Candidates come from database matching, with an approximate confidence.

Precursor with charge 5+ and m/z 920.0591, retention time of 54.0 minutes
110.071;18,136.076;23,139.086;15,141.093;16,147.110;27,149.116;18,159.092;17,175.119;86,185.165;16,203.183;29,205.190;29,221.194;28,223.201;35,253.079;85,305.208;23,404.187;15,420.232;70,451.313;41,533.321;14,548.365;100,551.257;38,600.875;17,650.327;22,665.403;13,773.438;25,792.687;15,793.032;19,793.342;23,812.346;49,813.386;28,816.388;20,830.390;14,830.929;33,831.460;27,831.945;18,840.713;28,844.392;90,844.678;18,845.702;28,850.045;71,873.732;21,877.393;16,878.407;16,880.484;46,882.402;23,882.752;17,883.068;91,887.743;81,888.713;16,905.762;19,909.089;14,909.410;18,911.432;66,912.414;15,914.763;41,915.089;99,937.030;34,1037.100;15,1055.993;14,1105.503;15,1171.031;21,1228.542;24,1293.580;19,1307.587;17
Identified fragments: 136.076 is immonium Y, 159.092 is immonium W, 451.313 is y1, 548.365 is y2, 600.875 is y5^2, 665.403 is y6^2, 773.438 is y8^2, 844.392 is b7, 880.484 is y10^2, 937.030 is y11^2, 1037.100 is y13^2
Candidates, best first:
* TSRPESWPPSQNGDGYFQGDGFLTVLVDSEEYGK[iTRAQ8plex]PK[iTRAQ8plex], 90%
Modified residues: an iTRAQ 8-plex tag on K34 and an iTRAQ 8-plex tag on K36; Chemical formula: C192[13C]14H307N51[15N]2O66; Theoretical neutral mass: 4595.2706 Da; Mass error: -2.5 ppm; Explained intensity: 20%; Backbone bonds with an ion: 9 of 35; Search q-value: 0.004; Measured neutral mass: 4595.259 Da; Residues whose order the peaks leave open: T1-W7, P8-L23, T24-V25, V27-D28, S29-E30, Y32-K34

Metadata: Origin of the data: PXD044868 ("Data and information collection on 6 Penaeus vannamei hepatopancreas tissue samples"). The sample under study is from Penaeus vannamei. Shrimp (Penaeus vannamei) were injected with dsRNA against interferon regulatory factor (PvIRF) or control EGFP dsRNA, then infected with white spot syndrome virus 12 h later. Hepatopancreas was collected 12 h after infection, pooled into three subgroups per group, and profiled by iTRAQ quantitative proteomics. Experimental condition: material: hepatopancreas; treatment: white spot syndrome virus infection; time: 12 h post infection. The protease here was trypsin. Source instrument: Q Exactive HF.